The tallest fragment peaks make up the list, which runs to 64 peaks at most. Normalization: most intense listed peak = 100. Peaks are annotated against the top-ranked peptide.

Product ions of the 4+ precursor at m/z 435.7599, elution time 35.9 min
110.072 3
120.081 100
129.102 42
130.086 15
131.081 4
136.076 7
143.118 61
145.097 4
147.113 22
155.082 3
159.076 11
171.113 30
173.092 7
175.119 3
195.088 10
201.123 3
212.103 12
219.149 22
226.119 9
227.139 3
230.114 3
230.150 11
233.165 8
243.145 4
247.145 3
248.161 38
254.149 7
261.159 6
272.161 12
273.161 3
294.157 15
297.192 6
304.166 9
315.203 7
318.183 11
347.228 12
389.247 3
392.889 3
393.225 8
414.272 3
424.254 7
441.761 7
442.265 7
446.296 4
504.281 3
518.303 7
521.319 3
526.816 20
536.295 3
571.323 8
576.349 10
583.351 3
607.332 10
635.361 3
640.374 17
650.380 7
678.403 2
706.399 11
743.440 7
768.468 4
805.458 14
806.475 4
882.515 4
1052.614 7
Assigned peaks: 147.113: y1 +K | 248.161: y2 +T | 347.228: y3 +V | 446.296: y4 +V | 583.351: y5 +H | 640.374: y6 +G | 768.468: y7 +K | 882.515: y8 +N | 441.761: y8(2+) | 1052.614: y10 +GL | 526.816: y10(2+) | 576.349: y11(2+) +V | 171.113: b2 +VA | 272.161: b3 +T | 442.265: b5 +GL | 129.102: y1-18 | 130.086: y1-17 | 230.150: y2-18 | 518.303: y10-17(2+) | 254.149: b3-18 | 424.254: b5-18 | 571.323: b6-18 | 143.118: a2 | 414.272: a5 | 131.081: TG-28 internal | 145.097: AT-28 internal | 155.082: AT-18 internal | 159.076: TG internal | 173.092: AT internal | 195.088: GH internal | 201.123: VT internal | 212.103: ATG-18 internal | 219.149: FV-28 internal | 230.114: ATG internal | 233.165: LF-28 internal | 243.145: NK internal | 247.145: FV internal | 261.159: LF internal | 294.157: GHV internal | 304.166: FVG internal | 318.183: GLF internal | 393.225: GHVV internal | 110.072: H immonium | 120.081: F immonium
Putative peptide: VATGLFVGLNKGHVVTK (prob. 99%)
Elemental formula: C80H134N22O21
Calculated mass: 1739.0094 Da
Matched intensity: 84%
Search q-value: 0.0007
Precursor neutral mass: 1739.010 Da
Order taken from the database: V1-A2, G4-L5, G8-L9

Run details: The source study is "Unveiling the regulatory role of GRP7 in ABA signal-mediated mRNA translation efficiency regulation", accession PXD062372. The sample originates from Arabidopsis thaliana. Conditions of this sample: material: seedlings, 3 days old; strain: Col-0; genotype: pACTIN2::FLAG-eL18y transgenic; extract: anti-FLAG immunoprecipitate; method: in-gel digest, nanoLC-MS/MS Q Exactive. The protein sample was treated with trypsin for digestion. Tandem mass spectra were obtained by HCD.